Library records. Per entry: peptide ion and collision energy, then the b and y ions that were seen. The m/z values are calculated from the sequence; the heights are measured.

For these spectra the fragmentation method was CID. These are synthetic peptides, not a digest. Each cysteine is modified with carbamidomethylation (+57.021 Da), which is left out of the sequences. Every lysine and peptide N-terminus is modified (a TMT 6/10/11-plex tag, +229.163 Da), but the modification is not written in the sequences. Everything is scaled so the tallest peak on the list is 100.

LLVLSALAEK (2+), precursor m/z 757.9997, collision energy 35
{343.254, 37.0} b1
{376.276, 39.0} y1
{456.338, 69.0} b2
{505.318, 38.0} y2
{555.407, 100.0} b3
{576.355, 60.0} y3
{668.491, 81.0} b4
{689.440, 43.0} y4
{826.560, 29.0} b6
{847.509, 83.0} y6
{939.644, 44.0} b7
{960.593, 86.0} y7
{1010.681, 27.0} b8
{1059.661, 49.0} y8
{1139.724, 20.0} b9
{1172.745, 44.0} y9

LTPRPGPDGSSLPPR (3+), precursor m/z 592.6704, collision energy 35
{175.119, 4.0} y1
{272.172, 3.0} y2
{328.690, 1.0} y6(2+)
{343.254, 10.0} b1
{349.232, 17.0} b4(2+)
{357.201, 1.0} y7(2+)
{369.224, 15.0} y3
{397.758, 2.0} b5(2+)
{426.269, 6.0} b6(2+)
{444.302, 18.0} b2
{463.241, 6.0} y9(2+)
{474.795, 5.0} b7(2+)
{482.309, 8.0} y4
{491.751, 4.0} y10(2+)
{532.309, 100.0} b8(2+)
{540.278, 14.0} y11(2+)
{541.355, 8.0} b3
{560.819, 56.0} b9(2+)
{569.341, 19.0} y5
{604.335, 6.0} b10(2+)
{618.328, 5.0} y12(2+)
{647.851, 33.0} b11(2+)
{656.373, 7.0} y6
{666.855, 13.0} y13(2+)
{697.456, 8.0} b4
{704.393, 56.0} b12(2+)
{713.394, 88.0} y7
{717.378, 17.0} y14(2+)
{752.920, 9.0} b13(2+)
{794.509, 3.0} b5
{801.446, 16.0} b14(2+)
{828.421, 4.0} y8
{925.474, 5.0} y9
{982.495, 7.0} y10
{1079.548, 12.0} y11
{1407.779, 1.0} b12

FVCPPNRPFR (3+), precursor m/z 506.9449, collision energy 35
{175.119, 25.0} y1
{288.174, 5.6} y4(2+)
{322.187, 5.6} y2
{377.239, 33.3} b1
{393.722, 2.8} y6(2+)
{419.240, 36.1} y3
{442.248, 25.0} y7(2+)
{476.307, 83.3} b2
{522.264, 13.9} y8(2+)
{550.797, 27.8} b7(2+)
{571.798, 36.1} y9(2+)
{575.341, 5.6} y4
{599.324, 8.3} b8(2+)
{636.338, 100.0} b3
{672.858, 88.9} b9(2+)
{733.390, 2.8} b4
{883.490, 5.6} y7
{944.486, 5.6} b6

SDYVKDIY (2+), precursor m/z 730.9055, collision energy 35
{317.202, 2.0} b1
{432.229, 17.0} b2
{526.313, 6.0} b5(2+)
{583.827, 100.0} b6(2+)
{595.292, 3.0} b3
{640.369, 22.0} b7(2+)
{694.361, 4.0} b4
{767.450, 4.0} y4
{866.518, 3.0} y5
{1029.582, 15.0} y6
{1144.609, 2.0} y7

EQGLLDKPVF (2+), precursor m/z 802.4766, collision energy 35
{359.213, 6.0} b1
{487.271, 5.0} b2
{544.293, 5.0} b3
{621.877, 29.0} b7(2+)
{623.374, 1.0} y9(2+)
{657.377, 8.0} b4
{670.403, 8.0} b8(2+)
{719.465, 100.0} y4
{770.461, 19.0} b5
{834.492, 7.0} y5
{885.488, 86.0} b6
{947.576, 6.0} y6
{1060.660, 3.0} y7
{1117.682, 6.0} y8
{1242.746, 4.0} b7
{1245.740, 3.0} y9

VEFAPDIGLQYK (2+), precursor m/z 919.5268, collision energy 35
{329.239, 14.0} b1
{376.276, 19.0} y1
{458.281, 48.0} b2
{539.339, 25.0} y2
{605.350, 58.0} b3
{667.398, 17.0} y3
{676.387, 85.0} b4
{773.440, 2.0} b5
{780.482, 7.0} y4
{837.503, 33.0} y5
{888.466, 76.0} b6
{950.587, 76.0} y6
{1001.551, 16.0} b7
{1058.572, 8.0} b8
{1065.614, 5.0} y7
{1162.667, 100.0} y8
{1171.656, 8.0} b9
{1233.704, 28.0} y9
{1299.715, 12.0} b10
{1380.772, 23.0} y10
{1462.778, 9.0} b11
{1509.815, 17.0} y11